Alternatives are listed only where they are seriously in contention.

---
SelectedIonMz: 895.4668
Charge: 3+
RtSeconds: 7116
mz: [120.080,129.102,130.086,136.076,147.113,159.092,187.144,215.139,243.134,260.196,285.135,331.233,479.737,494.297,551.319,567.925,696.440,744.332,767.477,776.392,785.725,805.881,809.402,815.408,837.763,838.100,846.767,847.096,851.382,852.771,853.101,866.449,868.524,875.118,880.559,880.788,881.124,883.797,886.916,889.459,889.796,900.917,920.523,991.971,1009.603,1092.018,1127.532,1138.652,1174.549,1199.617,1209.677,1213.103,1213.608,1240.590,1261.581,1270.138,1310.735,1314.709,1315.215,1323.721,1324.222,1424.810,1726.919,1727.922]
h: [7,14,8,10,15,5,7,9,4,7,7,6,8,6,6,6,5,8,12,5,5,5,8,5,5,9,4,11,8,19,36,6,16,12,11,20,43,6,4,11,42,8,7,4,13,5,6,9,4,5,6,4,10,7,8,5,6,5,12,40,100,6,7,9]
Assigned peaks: nothing assigned
Plausible peptides: unidentified

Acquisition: The peptides come from proteins digested with trypsin. The mass spectrometer used was Orbitrap Exploris 480, with HCD as the fragmentation method.